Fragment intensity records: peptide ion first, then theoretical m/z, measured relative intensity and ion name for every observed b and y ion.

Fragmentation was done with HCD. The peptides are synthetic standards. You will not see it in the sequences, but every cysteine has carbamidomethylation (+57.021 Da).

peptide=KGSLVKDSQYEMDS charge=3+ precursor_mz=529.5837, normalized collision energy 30
106.050  100 y1; 186.124  6 b2; 221.077  63 y2; 273.156  3 b3; 352.117  6 y3; 364.719  3 b7²⁺; 386.240  15 b4; 408.235  5 b8²⁺; 472.264  21 b9²⁺; 485.308  61 b5;
553.796  21 b10²⁺; 613.403  10 b6; 618.317  69 b11²⁺; 683.837  21 b12²⁺; 728.430  6 b7; 741.351  66 b13²⁺; 815.462  5 b8; 943.521  10 b9; 1106.584  5 b10; 1235.627  3 b11

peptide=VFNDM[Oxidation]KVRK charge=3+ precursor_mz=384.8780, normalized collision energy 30
147.113  13 y1; 247.144  8 b2; 265.692  2 y4²⁺; 303.214  15 y2; 339.210  22 y5²⁺; 396.723  17 y6²⁺; 453.745  61 y7²⁺; 527.279  100 y8²⁺; 530.377  14 y4; 677.413  9 y5;
792.440  11 y6; 906.483  4 y7

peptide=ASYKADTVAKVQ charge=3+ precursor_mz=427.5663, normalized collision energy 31
147.076  23 y1; 159.076  17 b2; 246.145  43 y2; 272.676  2 y5²⁺; 369.177  7 b7²⁺; 374.240  25 y3; 445.277  100 y4; 450.235  9 b4; 480.280  20 y9²⁺; 521.272  7 b5;
544.345  13 y5; 561.811  10 y10²⁺; 567.811  2 b11²⁺; 605.327  16 y11²⁺; 636.299  14 b6; 645.393  6 y6; 737.346  26 b7; 760.420  8 y7; 831.457  16 y8

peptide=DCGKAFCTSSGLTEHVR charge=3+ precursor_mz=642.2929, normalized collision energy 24
175.119  26 y1; 206.127  8 y3²⁺; 274.187  14 y2; 276.065  28 b2; 321.172  23 y5²⁺; 333.086  7 b3; 340.147  5 b6²⁺; 377.714  18 y6²⁺; 406.225  27 y7²⁺; 411.246  17 y3;
420.162  13 b7²⁺; 449.741  22 y8²⁺; 470.686  11 b8²⁺; 493.257  27 y9²⁺; 514.202  10 b9²⁺; 532.218  13 b5; 540.289  28 y4; 543.781  18 y10²⁺; 586.229  11 b11²⁺; 623.796  18 y11²⁺;
641.337  100 y5; 679.287  20 b6; 697.330  16 y12²⁺; 732.849  33 y13²⁺; 754.421  22 y6; 796.896  21 y14²⁺; 811.442  58 y7; 825.407  64 y15²⁺; 839.317  8 b7; 875.880  14 b16²⁺;
898.474  61 y8; 940.365  9 b8; 985.506  27 y9; 1027.397  10 b9; 1086.554  12 y10; 1171.451  20 b11

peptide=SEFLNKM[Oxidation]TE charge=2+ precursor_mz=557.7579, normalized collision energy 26
148.060  22 y1; 217.082  100 b2; 249.108  25 y2; 364.150  56 b3; 396.144  7 y3; 433.707  4 b7²⁺; 449.721  37 y7²⁺; 477.234  7 b4; 484.231  8 b8²⁺; 524.238  15 y4;
591.277  4 b5; 638.281  66 y5; 719.372  6 b6; 751.365  61 y6; 866.408  18 b7; 898.434  80 y7; 967.455  13 b8

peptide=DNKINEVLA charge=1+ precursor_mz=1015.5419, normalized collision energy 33
203.139  2 y2; 230.077  13 b2; 302.207  1 y3; 358.172  48 b3; 471.256  100 b4; 585.299  22 b5; 714.342  32 b6; 786.472  3 y7; 813.410  31 b7; 900.515  3 y8;
926.494  10 b8

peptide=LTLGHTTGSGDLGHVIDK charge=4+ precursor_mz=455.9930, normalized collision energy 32
147.113  54 y1; 215.139  60 b2; 262.140  65 y2; 306.179  45 y5²⁺; 334.690  37 y6²⁺; 375.224  43 y3; 391.232  69 y7²⁺; 448.745  12 y8²⁺; 474.292  43 y4; 477.256  13 y9²⁺;
479.576  37 y14³⁺; 498.583  53 y15³⁺; 520.772  11 y10²⁺; 536.278  34 y16³⁺; 549.283  30 y11²⁺; 569.960  58 y17³⁺; 599.807  20 y12²⁺; 611.351  28 y5; 650.331  36 y13²⁺; 668.373  100 y6;
674.336  10 b14²⁺; 724.399  5 b7; 747.371  30 y15²⁺; 781.457  29 y7; 896.484  12 y8; 953.505  18 y9; 1040.537  13 y10; 1097.559  30 y11; 1198.606  9 y12; 1299.654  7 y13

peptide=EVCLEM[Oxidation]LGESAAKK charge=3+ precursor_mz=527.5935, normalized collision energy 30
147.113  15 y1; 229.118  9 b2; 252.661  5 y5²⁺; 275.208  9 y2; 345.693  9 y7²⁺; 346.245  9 y3; 389.149  2 b3; 402.235  7 y8²⁺; 417.282  9 y4; 475.752  25 y9²⁺;
502.233  2 b4; 504.314  29 y5; 540.274  46 y10²⁺; 596.816  66 y11²⁺; 631.276  3 b5; 633.357  18 y6; 676.831  100 y12²⁺; 690.378  61 y7; 726.365  3 y13²⁺; 778.311  4 b6;
803.462  28 y8; 891.395  1 b7; 950.498  13 y9; 1079.540  12 y10

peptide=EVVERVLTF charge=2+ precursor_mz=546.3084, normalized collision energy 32
166.086  54 y1; 229.118  24 b2; 267.134  52 y2; 328.187  1 b3; 432.253  1 y7²⁺; 613.330  7 b5; 635.388  14 y5; 712.399  10 b6; 764.430  43 y6; 825.483  27 b7;
863.499  100 y7; 926.531  9 b8; 962.567  3 y8

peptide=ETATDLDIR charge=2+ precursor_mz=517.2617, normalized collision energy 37
175.119  14 y1; 231.098  4 b2; 288.203  100 y2; 403.230  11 y3; 516.314  22 y4; 631.341  26 y5; 732.389  21 y6; 803.426  18 y7; 904.473  2 y8